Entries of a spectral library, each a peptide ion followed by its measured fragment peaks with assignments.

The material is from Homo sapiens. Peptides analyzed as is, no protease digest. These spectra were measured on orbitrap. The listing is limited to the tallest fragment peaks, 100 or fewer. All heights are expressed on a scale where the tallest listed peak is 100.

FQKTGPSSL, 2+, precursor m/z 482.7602
[69.561] 1
[70.066] 23 <immonium P>
[71.086] 2
[74.061] 2 <immonium T>
[79.632] 1
[84.045] 5 <immonium Q-NH3>
[84.082] 12 <immonium K-NH3>
[85.102] 1
[86.097] 41 <immonium L/I>
[101.072] 2 <immonium Q>
[102.055] 2
[110.072] 15
[115.087] 2
[116.072] 1
[120.081] 100 <immonium F>
[127.087] 2 <internal-GP-CO>
[129.055] 2
[129.103] 26
[131.049] 1
[132.102] 18 <y1>
[136.076] 23
[143.155] 14
[155.082] 9 <internal-GP>
[157.097] 1
[161.093] 2
[165.055] 2
[165.102] 25
[173.129] 7
[182.082] 3
[183.113] 2
[199.227] 2
[201.124] 8 <y2-H2O>
[209.102] 2
[219.134] 18 <y2>
[225.100] 3
[235.146] 1
[242.085] 1
[248.140] 1 <a2>
[259.108] 7 <b2-NH3>
[269.160] 2
[276.134] 15 <b2>
[297.162] 2
[329.150] 2
[377.315] 1
[403.222] 3 <y4>
[430.194] 2
[460.244] 3 <y5>
[469.654] 2
[471.256] 2
[540.283] 2
[558.291] 3
[561.289] 3 <y6>
[590.274] 3
[653.367] 2
[669.325] 2
[676.401] 2
[689.384] 28 <y7>
[800.410] 9 <y8-NH3>
[817.440] 2 <y8>
Est. probability: 99%

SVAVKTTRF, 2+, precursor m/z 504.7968
[70.065] 25
[72.082] 53 <immonium V>
[74.061] 2 <immonium T>
[84.045] 6
[84.082] 24 <immonium K-NH3>
[86.097] 19
[87.056] 5
[88.040] 2
[91.058] 6
[101.071] 2
[102.055] 6
[110.072] 9
[114.092] 2
[120.081] 18 <immonium F>
[129.066] 2
[129.103] 54
[136.064] 2
[136.076] 59
[141.103] 2
[143.082] 6
[143.118] 15 <internal-VA-CO>
[147.114] 2
[156.077] 13
[159.113] 92 <a2>
[165.055] 4
[166.086] 2 <y1>
[167.055] 9
[171.113] 6 <internal-VA>
[182.082] 9
[183.113] 7
[186.125] 2
[187.108] 58 <b2>
[193.097] 1
[197.128] 3
[201.087] 2
[201.124] 18
[207.113] 2
[209.141] 1
[213.124] 3
[215.141] 9
[219.673] 4
[221.093] 2
[221.128] 2
[227.114] 6
[228.171] 3 <internal-VK>
[229.119] 2
[229.166] 12
[240.135] 2 <b3-H2O>
[243.134] 2
[258.145] 59 <b3>
[278.113] 2
[296.660] 3
[299.062] 7
[299.205] 1
[318.178] 2 <y5-NH3(2+)>
[326.694] 5 <y5(2+)>
[329.217] 7 <a4>
[357.212] 3 <b4>
[359.204] 3 <internal-TTR>
[376.224] 1 <y6(2+)>
[400.987] 1
[405.225] 3 <y3-H2O>
[413.182] 2
[417.034] 2
[418.996] 19
[423.237] 5 <y3>
[424.226] 2
[425.217] 18
[431.263] 3
[495.258] 3
[524.283] 51 <y4>
[542.273] 1
[567.290] 7
[592.312] 9
[598.311] 2
[601.113] 12
[604.371] 2
[618.304] 2
[635.344] 3
[652.379] 78 <y5>
[675.409] 3
[676.948] 2
[695.316] 3
[696.335] 6
[702.320] 11
[711.024] 2
[751.452] 31 <y6>
[752.446] 8
[778.456] 4
[805.457] 3 <y7-NH3>
[822.486] 100 <y7>
Est. probability: 99%

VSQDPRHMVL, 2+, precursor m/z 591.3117
[84.044] 8 <immonium Q-NH3>
[84.082] 14
[86.097] 24 <immonium L/I>
[87.056] 3
[101.072] 12 <immonium Q>
[102.055] 8
[104.054] 14 <immonium M>
[110.072] 8 <immonium H>
[120.081] 100
[129.103] 13
[136.076] 13
[140.071] 16
[141.102] 7
[145.828] 1
[158.082] 5
[159.113] 10 <a2>
[165.102] 1
[167.081] 2
[169.098] 6 <b2-H2O>
[181.098] 2
[182.082] 2
[185.092] 16
[187.108] 12 <b2>
[195.078] 1
[201.123] 4
[203.103] 10
[203.122] 4
[213.087] 16
[215.104] 2
[215.138] 1
[216.098] 8
[219.453] 2
[221.129] 7
[226.120] 10
[229.119] 2
[231.098] 6
[231.170] 6 <y2>
[244.094] 6
[249.124] 1
[262.119] 9
[265.121] 3
[269.110] 2
[270.145] 17
[297.159] 1 <b3-H2O>
[297.193] 5
[314.097] 1
[314.151] 5
[315.167] 1 <b3>
[325.188] 3
[328.125] 1
[331.125] 6 <internal-SQD>
[336.157] 7
[342.145] 4
[363.166] 1
[371.194] 3
[389.676] 5
[391.221] 1 <internal-PRH>
[410.708] 5 <b7(2+)>
[415.203] 2
[426.696] 2
[429.180] 5
[430.194] 5 <b4>
[433.209] 40
[450.197] 2
[459.196] 4
[462.231] 2
[467.225] 1 <b8-H2O(2+)>
[468.214] 1
[511.765] 1
[516.245] 7
[522.263] 5 <internal-PRHM>
[525.759] 3 <b9(2+)>
[526.250] 1
[534.258] 21
[575.249] 2
[585.259] 1
[597.279] 2
[621.330] 6 <internal-PRHMV>
[630.290] 7
[631.274] 23
[648.299] 22
[683.345] 2 <b6>
[683.980] 1
[752.423] 73 <y6>
[760.349] 2
[777.359] 2
[778.341] 4
[792.429] 6
[793.420] 2
[795.360] 4
[796.374] 2
[820.404] 21 <b7>
[847.443] 1
[852.364] 2
[856.429] 5
[867.449] 4 <y7>
[875.453] 10
[951.444] 31 <b8>
[995.520] 3
[1082.539] 14 <y9>
Est. probability: 99%

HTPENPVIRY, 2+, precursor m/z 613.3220
[86.097] 3 <immonium L/I>
[110.072] 56 <immonium H>
[120.081] 1
[129.103] 3
[136.076] 2 <immonium Y>
[138.067] 1
[166.098] 12
[167.093] 1
[182.081] 1 <y1>
[193.109] 3
[194.093] 5
[199.108] 1 <internal-TP>
[201.124] 1
[211.120] 13 <a2>
[218.545] 2
[221.104] 3 <b2-H2O>
[227.103] 2 <internal-PE>
[239.114] 55 <b2>
[341.145] 2 <internal-PEN>
[389.168] 19
[604.817] 6
[647.387] 9 <y5>
[761.430] 12 <y6>
[806.453] 2
[824.465] 5
[890.472] 4 <y7>
[970.503] 2 <y8-NH3>
[987.530] 100 <y8>
[1044.533] 2
[1044.558] 5 <b9>
[1088.574] 8 <y9>
[1098.557] 14
[1207.622] 26
[1225.630] 4 <prec>
Est. probability: 99%

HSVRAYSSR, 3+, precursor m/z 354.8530
[83.061] 2
[91.058] 2
[93.045] 2
[110.072] 100 <immonium H>
[112.087] 5 <immonium R-NH3>
[115.087] 3
[116.071] 2
[136.076] 7 <immonium Y>
[138.067] 1
[152.082] 1
[158.093] 3 <y1-NH3>
[159.113] 7 <internal-SV-CO>
[175.119] 6 <y1>
[187.108] 2 <internal-SV>
[197.104] 1 <a2>
[225.098] 5 <b2>
[245.126] 1 <y2-NH3>
[262.152] 2 <y2>
[285.010] 5
[343.211] 1 <internal-SVR>
[348.850] 2 <prec-H2O(3+)>
[349.184] 8 <y3>
[512.247] 6 <y4>
[534.280] 3 <b5-NH3>
[577.313] 2
[583.285] 10 <y5>
[664.338] 2
[722.361] 7 <y6-NH3>
[751.376] 2
[769.392] 2
[838.455] 6 <y7>
[907.472] 4 <y8-H2O>
[925.486] 56 <y8>
[935.472] 9
[1062.546] 15 <prec>
Est. probability: 99%